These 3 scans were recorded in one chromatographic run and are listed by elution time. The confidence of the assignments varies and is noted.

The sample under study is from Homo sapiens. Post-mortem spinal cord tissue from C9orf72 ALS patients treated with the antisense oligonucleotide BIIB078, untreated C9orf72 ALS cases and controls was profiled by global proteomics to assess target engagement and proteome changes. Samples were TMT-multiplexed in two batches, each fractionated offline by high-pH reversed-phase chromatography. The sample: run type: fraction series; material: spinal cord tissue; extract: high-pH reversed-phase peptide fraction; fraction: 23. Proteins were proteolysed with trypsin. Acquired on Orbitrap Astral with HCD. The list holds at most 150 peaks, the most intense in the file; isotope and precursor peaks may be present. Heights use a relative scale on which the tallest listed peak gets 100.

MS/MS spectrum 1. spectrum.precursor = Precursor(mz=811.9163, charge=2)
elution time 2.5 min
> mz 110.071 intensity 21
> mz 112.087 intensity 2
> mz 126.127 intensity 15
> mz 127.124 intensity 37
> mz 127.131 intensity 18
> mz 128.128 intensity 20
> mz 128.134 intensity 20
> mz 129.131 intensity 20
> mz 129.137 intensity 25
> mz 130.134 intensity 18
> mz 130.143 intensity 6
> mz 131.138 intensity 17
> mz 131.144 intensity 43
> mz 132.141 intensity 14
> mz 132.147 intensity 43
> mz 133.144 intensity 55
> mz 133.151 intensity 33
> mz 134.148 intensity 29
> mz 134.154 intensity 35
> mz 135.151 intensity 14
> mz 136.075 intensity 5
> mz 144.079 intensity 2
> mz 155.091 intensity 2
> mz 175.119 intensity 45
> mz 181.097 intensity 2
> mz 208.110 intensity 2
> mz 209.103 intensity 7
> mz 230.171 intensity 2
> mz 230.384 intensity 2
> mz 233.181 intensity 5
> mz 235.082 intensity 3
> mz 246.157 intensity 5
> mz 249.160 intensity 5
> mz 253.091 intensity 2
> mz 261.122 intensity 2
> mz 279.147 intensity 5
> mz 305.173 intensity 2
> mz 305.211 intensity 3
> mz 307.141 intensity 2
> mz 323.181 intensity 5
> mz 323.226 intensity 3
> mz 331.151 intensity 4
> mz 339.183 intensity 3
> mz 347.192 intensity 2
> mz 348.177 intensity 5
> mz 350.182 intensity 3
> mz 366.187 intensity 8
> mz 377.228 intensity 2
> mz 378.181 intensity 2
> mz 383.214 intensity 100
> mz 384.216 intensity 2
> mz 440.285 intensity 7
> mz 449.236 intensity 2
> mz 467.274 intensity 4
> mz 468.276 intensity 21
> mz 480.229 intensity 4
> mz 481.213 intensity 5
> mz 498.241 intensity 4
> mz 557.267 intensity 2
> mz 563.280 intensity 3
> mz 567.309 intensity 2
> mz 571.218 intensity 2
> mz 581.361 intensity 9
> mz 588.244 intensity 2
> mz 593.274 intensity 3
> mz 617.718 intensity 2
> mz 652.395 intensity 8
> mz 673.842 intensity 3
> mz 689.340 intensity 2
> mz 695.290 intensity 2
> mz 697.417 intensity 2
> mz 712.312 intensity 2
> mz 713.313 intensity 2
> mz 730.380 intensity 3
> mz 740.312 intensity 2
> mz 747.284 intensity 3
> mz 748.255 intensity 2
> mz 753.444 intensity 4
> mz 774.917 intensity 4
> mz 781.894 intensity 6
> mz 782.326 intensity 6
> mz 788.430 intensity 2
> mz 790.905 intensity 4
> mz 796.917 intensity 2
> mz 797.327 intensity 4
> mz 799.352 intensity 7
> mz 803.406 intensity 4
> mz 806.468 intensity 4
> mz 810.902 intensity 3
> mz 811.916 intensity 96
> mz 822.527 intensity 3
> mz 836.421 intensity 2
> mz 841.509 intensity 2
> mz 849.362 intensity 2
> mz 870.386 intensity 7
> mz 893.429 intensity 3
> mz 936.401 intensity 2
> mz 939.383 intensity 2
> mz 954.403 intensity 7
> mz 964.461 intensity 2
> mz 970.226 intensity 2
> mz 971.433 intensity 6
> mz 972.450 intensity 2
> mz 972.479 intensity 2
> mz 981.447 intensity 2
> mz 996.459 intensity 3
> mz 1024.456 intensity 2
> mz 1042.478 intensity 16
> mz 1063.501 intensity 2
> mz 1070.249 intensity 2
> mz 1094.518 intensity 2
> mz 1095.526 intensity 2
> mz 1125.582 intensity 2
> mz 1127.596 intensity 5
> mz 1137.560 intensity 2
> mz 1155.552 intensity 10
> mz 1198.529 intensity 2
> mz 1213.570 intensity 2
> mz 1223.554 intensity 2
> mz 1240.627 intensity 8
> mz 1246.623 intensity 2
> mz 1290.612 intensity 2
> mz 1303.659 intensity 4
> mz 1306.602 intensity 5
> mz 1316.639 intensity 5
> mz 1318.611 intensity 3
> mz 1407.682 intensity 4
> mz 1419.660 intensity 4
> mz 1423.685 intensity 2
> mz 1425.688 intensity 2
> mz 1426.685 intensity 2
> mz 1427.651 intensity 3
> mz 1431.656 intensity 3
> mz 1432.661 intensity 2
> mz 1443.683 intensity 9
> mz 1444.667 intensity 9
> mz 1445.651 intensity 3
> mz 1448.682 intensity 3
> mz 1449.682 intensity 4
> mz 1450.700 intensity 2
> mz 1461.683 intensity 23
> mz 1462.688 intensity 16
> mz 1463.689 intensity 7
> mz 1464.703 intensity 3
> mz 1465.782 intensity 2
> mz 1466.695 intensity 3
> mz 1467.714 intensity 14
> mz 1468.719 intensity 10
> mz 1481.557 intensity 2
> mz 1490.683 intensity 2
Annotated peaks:
- y1, 175.119
- y2, 246.157
- y3, 383.214
- y4, 498.241
- y7, 799.352
- y8, 870.386
- y9, 971.433
- y10, 1042.478
- y11, 1155.552
- b1, 468.276
- b2, 581.361
- b3, 652.395
- b4, 753.444
- b8, 1125.582
- b9, 1240.627
- b10^2, 689.340
- y3-NH3, 366.187
- y4-H2O, 480.229
- y4-NH3, 481.213
- y6-H2O, 712.312
- y7-NH3, 782.326
- y9-NH3, 954.403
- y10-H2O, 1024.456
- b5-H2O, 806.468
- a1, 440.285
- precursor-NH3^2, 803.406
- precursor^2, 811.916
- internal HA, 209.103
- internal DH, 253.091
- Imm-H, 110.071
- Imm-R-NH3, 112.087
- Imm-Y, 136.075
- intact tag, 305.211
- reporter ion, 126.127
- reporter ion, 127.124
- reporter ion, 127.131
- reporter ion, 128.128
- reporter ion, 128.134
- reporter ion, 129.131
- reporter ion, 129.137
- reporter ion, 130.134
- reporter ion, 130.143
- reporter ion, 131.138
- reporter ion, 131.144
- reporter ion, 132.141
- reporter ion, 132.147
- reporter ion, 133.144
- reporter ion, 133.151
- reporter ion, 134.148
- reporter ion, 134.154
- reporter ion, 135.151
- y3 13C, 384.216
Best match: (tmtpro)-YLATAS(-h2o)TMDHAR, possible, 50% / (tmtpro)-YLATAST(-h2o)MDHAR, possible, 40%
The peaks do not settle the modification site.
Protein's organism: Homo sapiens
Observed mass: 1621.818 Da

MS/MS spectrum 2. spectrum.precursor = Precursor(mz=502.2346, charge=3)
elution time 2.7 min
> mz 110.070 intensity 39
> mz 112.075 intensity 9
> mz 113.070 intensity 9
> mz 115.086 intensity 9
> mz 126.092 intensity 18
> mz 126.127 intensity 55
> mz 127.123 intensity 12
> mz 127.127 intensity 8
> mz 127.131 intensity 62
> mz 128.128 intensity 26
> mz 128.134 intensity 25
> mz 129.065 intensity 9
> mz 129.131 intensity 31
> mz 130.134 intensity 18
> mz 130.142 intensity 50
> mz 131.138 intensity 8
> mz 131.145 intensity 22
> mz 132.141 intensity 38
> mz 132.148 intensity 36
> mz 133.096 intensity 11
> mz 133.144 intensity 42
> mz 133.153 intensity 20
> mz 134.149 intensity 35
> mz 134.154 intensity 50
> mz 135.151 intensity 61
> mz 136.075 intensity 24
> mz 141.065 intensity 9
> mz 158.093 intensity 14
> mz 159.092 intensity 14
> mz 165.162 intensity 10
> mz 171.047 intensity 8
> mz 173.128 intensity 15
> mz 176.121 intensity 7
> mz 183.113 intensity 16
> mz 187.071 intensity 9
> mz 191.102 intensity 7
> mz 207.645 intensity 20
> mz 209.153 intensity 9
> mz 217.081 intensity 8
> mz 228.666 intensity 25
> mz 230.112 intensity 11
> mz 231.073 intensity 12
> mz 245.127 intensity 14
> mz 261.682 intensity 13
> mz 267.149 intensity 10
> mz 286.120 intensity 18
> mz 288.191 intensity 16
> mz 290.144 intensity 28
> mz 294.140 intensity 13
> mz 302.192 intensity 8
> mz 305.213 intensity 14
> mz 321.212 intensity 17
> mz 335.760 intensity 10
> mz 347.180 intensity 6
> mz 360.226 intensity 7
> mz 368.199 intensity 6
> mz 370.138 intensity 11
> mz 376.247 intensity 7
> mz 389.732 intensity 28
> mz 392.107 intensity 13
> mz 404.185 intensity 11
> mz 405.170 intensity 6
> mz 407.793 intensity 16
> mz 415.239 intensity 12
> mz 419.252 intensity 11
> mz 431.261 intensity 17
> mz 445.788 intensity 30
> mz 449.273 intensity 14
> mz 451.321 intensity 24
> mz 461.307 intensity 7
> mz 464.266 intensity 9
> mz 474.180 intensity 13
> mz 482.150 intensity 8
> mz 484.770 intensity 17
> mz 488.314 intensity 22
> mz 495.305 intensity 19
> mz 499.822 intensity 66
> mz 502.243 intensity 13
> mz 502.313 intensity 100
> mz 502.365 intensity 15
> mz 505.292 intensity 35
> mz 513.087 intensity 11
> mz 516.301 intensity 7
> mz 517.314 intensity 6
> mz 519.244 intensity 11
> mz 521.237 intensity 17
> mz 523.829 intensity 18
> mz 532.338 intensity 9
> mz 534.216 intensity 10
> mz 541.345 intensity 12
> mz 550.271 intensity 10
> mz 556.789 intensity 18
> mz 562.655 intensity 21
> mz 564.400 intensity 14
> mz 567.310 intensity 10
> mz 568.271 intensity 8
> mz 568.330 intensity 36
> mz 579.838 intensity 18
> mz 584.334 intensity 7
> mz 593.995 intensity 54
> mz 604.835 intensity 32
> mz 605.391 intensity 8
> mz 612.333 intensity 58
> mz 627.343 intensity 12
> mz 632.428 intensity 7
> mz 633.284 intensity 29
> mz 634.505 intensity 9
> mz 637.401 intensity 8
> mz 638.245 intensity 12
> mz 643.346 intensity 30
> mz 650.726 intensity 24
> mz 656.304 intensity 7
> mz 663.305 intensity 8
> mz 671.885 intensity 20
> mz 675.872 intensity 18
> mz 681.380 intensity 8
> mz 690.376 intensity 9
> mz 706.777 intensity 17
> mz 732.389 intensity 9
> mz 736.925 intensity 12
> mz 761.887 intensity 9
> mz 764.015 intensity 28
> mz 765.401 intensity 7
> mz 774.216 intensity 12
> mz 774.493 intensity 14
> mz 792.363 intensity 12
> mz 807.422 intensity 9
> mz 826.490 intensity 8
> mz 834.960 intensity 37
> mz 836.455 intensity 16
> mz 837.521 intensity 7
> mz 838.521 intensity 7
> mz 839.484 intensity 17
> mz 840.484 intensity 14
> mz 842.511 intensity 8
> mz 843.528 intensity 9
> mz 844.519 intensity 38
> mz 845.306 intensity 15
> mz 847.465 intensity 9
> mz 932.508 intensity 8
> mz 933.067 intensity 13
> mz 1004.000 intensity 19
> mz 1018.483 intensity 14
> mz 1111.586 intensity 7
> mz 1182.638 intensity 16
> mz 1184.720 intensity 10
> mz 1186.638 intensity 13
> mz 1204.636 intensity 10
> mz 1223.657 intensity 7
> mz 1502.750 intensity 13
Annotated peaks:
- y2, 290.144
- y3, 405.170
- y4, 534.216
- y5, 633.284
- b2, 449.273
- b3, 612.333
- y1-NH3, 158.093
- b2-H2O, 431.261
- a3, 584.334
- Imm-Y, 136.075
- intact tag, 305.213
- reporter ion, 126.127
- reporter ion, 127.123
- reporter ion, 127.127
- reporter ion, 127.131
- reporter ion, 128.128
- reporter ion, 128.134
- reporter ion, 129.131
- reporter ion, 130.134
- reporter ion, 130.142
- reporter ion, 131.138
- reporter ion, 131.145
- reporter ion, 132.141
- reporter ion, 132.148
- reporter ion, 133.144
- reporter ion, 133.153
- reporter ion, 134.149
- reporter ion, 134.154
- reporter ion, 135.151
Best match: (tmtpro)-GSYMEVEDN(deam)R, possible, 50%
Observed mass: 1503.682 Da

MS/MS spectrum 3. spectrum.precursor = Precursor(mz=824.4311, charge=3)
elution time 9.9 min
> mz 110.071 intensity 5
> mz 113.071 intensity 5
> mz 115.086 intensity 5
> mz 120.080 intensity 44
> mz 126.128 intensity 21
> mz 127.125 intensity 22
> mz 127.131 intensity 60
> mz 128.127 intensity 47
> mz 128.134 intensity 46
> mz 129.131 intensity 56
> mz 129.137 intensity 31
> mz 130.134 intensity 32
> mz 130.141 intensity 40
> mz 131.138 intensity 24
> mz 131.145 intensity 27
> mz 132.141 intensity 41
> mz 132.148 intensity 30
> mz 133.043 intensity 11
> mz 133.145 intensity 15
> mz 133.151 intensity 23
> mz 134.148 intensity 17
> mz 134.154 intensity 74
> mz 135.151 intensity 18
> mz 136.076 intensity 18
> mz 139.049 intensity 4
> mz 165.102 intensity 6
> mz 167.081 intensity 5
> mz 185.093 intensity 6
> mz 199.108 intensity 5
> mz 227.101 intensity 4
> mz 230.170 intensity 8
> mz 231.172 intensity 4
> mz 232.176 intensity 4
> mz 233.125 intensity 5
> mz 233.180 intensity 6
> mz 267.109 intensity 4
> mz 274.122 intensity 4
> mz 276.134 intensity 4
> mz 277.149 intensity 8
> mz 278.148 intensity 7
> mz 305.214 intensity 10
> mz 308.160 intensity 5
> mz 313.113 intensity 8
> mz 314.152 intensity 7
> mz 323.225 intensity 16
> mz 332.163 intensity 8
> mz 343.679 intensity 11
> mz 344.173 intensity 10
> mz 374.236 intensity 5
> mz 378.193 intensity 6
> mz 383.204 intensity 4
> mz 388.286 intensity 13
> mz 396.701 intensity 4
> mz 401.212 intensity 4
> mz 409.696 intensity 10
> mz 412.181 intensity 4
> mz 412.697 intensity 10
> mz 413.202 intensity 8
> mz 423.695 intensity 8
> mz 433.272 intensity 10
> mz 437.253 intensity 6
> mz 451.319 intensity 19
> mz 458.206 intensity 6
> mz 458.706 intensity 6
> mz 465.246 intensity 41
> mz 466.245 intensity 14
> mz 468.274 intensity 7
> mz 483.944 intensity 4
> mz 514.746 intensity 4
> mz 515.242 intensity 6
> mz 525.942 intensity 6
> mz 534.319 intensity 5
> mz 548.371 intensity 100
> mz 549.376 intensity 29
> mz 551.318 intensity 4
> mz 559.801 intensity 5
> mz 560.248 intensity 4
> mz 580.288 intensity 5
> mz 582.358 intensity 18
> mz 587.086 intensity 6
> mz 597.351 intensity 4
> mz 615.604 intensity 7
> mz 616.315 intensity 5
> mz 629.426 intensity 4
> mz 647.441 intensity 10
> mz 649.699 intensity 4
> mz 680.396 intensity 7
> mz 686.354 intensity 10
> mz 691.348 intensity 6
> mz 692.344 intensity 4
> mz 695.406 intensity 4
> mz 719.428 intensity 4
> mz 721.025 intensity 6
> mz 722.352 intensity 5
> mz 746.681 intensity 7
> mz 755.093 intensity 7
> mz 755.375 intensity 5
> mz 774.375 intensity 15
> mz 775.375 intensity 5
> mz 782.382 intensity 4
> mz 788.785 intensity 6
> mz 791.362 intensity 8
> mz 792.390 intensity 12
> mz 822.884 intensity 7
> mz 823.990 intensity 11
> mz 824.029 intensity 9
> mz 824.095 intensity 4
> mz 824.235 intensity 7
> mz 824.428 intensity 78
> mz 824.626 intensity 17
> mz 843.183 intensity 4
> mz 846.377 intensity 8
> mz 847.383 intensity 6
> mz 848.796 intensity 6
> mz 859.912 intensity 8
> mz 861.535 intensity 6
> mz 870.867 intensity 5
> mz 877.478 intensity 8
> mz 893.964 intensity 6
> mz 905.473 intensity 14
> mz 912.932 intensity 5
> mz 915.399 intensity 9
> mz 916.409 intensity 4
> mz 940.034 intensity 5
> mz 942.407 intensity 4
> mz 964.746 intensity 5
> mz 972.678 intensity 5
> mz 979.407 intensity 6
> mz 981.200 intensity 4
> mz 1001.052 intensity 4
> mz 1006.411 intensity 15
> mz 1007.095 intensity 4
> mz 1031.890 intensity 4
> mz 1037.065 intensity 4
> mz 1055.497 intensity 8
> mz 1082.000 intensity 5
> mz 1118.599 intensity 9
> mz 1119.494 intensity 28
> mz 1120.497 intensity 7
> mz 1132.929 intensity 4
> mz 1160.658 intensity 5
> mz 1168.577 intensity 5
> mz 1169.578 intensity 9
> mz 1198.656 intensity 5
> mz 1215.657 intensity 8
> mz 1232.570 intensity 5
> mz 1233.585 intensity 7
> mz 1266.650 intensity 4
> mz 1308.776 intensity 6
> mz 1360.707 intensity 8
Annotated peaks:
- y1, 451.319
- y2, 548.371
- y3, 647.441
- y5, 861.535
- b1, 468.274
- b3, 686.354
- b4, 846.377
- b5, 1006.411
- b6, 1119.494
- b7, 1232.570
- y3-H2O, 629.426
- b2-CH4SO, 551.318
- b4-CH4SO, 782.382
- b5-CH4SO, 942.407
- b6-CH4SO, 1055.497
- b7-CH4SO, 1168.577
- Imm-C(cam), 133.043
- Imm-Y, 136.076
- intact tag, 305.214
- reporter ion, 126.128
- reporter ion, 127.125
- reporter ion, 127.131
- reporter ion, 128.127
- reporter ion, 128.134
- reporter ion, 129.131
- reporter ion, 129.137
- reporter ion, 130.134
- reporter ion, 130.141
- reporter ion, 131.138
- reporter ion, 131.145
- reporter ion, 132.141
- reporter ion, 132.148
- reporter ion, 133.145
- reporter ion, 133.151
- reporter ion, 134.148
- reporter ion, 134.154
- reporter ion, 135.151
- y2 13C, 549.376
- b4 13C, 847.383
- b6 13C, 1120.497
- b7-CH4SO 13C, 1169.578
Best match: (tmtpro)-YM(ox)AC(cam)C(cam)LLYRGDVVPK(tmtpro) with an M+2 precursor, probable, 90%
Modifications: a TMTpro tag on the N-terminus, oxidation on M2, carbamidomethylation on C4, carbamidomethylation on C5 and a TMTpro tag on K15
Elemental formula: C97[13C]14H179N23[15N]4O29S3
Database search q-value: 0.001
Observed mass: 2470.271 Da (M+2 peak)
Order not fixed by the main ion series: M2-A3, Y8-G10, D11-V12